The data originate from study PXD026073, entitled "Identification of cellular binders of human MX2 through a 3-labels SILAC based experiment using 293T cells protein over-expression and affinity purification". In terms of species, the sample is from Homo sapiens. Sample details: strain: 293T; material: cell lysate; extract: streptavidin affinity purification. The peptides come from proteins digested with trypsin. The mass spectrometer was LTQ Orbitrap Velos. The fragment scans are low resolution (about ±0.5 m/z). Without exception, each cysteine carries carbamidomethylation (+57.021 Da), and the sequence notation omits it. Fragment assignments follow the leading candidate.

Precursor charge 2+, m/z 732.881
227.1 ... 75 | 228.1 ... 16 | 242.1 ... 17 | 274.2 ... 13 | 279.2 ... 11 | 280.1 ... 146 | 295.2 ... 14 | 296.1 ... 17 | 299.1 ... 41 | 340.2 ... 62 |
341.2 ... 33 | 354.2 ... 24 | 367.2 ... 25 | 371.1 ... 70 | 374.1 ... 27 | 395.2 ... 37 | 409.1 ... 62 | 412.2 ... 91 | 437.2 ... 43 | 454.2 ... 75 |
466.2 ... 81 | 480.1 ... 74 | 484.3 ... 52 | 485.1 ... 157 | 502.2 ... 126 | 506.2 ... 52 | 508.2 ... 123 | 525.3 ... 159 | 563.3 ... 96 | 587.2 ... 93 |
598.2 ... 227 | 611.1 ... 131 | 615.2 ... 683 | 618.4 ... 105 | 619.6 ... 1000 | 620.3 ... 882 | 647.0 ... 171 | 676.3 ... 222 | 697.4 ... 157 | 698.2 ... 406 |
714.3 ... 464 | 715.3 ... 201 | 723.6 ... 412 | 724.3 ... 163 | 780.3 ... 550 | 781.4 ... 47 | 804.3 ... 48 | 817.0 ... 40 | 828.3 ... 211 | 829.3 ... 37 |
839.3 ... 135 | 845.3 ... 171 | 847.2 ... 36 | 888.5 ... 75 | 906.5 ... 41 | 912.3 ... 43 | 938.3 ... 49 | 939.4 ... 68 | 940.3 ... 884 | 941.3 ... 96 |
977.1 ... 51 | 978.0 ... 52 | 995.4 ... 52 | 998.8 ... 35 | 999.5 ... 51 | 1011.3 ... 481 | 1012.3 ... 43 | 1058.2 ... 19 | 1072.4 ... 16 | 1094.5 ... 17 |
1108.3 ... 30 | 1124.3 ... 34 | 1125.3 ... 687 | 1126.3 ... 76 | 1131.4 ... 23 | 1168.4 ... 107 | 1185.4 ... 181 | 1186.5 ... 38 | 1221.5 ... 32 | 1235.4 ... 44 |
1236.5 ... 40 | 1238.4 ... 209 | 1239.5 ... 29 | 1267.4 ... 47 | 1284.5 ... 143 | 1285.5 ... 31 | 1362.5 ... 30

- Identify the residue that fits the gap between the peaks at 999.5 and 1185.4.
  The interval measures 185.9 and matches tryptophan (W), residue mass 186.1.

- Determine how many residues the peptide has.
  Length: 12 residues.

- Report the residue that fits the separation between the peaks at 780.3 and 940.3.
  The distance between the peaks is 160.0, which fits the residue mass of cysteine (C) with carbamidomethylation, 160.0.

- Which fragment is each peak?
  280.1,y2
466.2,y3
620.3,y5
780.3,y6
940.3,y7
1011.3,y8
1125.3,y9
563.3,y9++
1238.4,y10
619.6,y10++
676.3,y11++
227.1,b2
340.2,b3
454.2,b4
525.3,b5
845.3,b7
999.5,b9
1185.4,b10
1284.5,b11
1108.3,y9-NH3
1221.5,y10-NH3
437.2,b4-NH3
508.2,b5-NH3
828.3,b7-NH3
1168.4,b10-NH3
1267.4,b11-NH3
723.6,parent-H2O++
781.4,y6 isotope
829.3,b7-NH3 isotope
941.3,y7 isotope
1012.3,y8 isotope
1126.3,y9 isotope
1186.5,b10 isotope
1239.5,y10 isotope
1285.5,b11 isotope

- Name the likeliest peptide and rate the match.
  ILLNACCPGWVR(+6) (99%)

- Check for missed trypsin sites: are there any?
  Count: 0.